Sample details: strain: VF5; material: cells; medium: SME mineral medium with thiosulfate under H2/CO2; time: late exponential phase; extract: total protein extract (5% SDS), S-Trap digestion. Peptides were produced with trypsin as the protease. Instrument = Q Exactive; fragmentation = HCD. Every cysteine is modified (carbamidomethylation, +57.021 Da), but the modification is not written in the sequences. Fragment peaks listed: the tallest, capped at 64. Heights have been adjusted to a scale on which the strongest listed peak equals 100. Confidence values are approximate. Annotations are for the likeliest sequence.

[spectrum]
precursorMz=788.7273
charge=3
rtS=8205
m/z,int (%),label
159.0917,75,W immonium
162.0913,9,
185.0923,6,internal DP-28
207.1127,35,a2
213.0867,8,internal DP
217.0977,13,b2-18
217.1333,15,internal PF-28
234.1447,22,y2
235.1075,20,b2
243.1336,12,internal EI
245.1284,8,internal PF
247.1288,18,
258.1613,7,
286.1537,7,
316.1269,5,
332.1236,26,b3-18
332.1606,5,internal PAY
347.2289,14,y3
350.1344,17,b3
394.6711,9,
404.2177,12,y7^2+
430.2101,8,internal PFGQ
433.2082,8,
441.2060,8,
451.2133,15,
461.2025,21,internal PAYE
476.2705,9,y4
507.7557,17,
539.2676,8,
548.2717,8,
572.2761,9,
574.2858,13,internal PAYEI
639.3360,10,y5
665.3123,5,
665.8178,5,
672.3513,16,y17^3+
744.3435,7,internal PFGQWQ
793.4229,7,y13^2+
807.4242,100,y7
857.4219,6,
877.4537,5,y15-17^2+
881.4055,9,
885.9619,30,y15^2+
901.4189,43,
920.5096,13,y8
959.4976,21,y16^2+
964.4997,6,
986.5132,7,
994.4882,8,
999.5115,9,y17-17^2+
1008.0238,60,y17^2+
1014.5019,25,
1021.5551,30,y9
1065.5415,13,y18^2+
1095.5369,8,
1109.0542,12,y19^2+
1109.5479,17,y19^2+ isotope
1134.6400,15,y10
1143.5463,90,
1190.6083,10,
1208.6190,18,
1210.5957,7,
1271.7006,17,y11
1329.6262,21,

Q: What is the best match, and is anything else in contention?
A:
* FSDPFGQWQHLTIPAYEISK (0.99)